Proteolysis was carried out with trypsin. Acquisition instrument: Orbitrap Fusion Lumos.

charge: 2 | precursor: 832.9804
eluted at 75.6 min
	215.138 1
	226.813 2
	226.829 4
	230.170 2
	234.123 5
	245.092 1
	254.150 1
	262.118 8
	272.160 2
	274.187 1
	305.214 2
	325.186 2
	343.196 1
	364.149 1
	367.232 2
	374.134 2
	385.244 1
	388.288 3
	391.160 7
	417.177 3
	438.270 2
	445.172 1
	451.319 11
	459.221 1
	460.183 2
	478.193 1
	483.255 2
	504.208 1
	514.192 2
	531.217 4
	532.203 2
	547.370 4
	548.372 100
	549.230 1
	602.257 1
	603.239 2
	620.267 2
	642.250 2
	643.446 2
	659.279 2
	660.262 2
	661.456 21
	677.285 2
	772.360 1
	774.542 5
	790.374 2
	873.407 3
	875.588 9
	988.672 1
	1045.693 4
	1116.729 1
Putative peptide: NFESAAGLTIIPK[TMTpro] (99%)
Precursor error: -0.4 ppm
Explained intensity: 87%
Bonds covered: 11 of 12
Organism: Bdellovibrio bacteriovorus
Residues whose order the peaks leave open: N1-F2
Fragment ions: [(215.138, "int(LT)"), (234.123, "a2"), (245.092, "b2-NH3"), (254.150, "int(GLT-H2O)"), (262.118, "b2"), (272.160, "int(GLT)"), (305.214, "whole tag"), (343.196, "int(AGLT)"), (364.149, "int(FES)"), (374.134, "b3-NH3"), (385.244, "int(GLTI)"), (391.160, "b3"), (451.319, "y1"), (460.183, "b4-H2O"), (478.193, "b4"), (531.217, "b5-H2O"), (532.203, "b5-NH3"), (548.372, "y2"), (549.230, "b5"), (602.257, "b6-H2O"), (603.239, "b6-NH3"), (620.267, "b6"), (643.446, "y3-H2O"), (659.279, "b7-H2O"), (660.262, "b7-NH3"), (661.456, "y3"), (677.285, "b7"), (772.360, "b8-H2O"), (774.542, "y4"), (790.374, "b8"), (873.407, "b9-H2O"), (875.588, "y5"), (988.672, "y6"), (1045.693, "y7"), (1116.729, "y8")]